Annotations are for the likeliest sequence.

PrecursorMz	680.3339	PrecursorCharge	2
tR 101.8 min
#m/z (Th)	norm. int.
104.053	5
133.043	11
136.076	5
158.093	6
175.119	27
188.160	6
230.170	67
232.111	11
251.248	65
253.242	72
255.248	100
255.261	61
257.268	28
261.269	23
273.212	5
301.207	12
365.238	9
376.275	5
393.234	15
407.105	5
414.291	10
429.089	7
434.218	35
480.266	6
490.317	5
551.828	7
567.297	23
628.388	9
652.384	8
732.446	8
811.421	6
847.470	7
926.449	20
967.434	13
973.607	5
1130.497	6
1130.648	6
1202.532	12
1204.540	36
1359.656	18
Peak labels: y1 at 175.119, y3 at 434.218, y8 at 967.434, b1 at 393.234, b2 at 480.266, b3 at 567.297, b5 at 811.421, b6 at 926.449, y1-NH3 at 158.093, a1 at 365.238, prec at 1359.656, int(MDC(cam)) at 407.105, imm(M) at 104.053, imm(C(cam)) at 133.043, imm(Y) at 136.076, intact tag at 230.170
Putative IDs:
- (tmt)-YSSIMDC(cam)VR, probability 0.99
Elemental formula: C54[13C]4H95N14[15N]O18S2 | Cleavages seen: 6 of 8 | Observed mass: 1358.653 Da

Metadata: Sample origin: Cyprinodon variegatus. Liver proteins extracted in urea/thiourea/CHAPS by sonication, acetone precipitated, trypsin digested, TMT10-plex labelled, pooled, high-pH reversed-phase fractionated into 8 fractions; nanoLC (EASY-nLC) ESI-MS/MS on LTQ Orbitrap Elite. Sample conditions: run type: fraction series; material: liver; sex: male; TMT mix: 5 ethinyl estradiol 100 ng/L pools and 5 solvent control (DMSO) pools; time: 7 days exposure. Digestion was done with trypsin. Instrument of acquisition: LTQ Orbitrap Elite.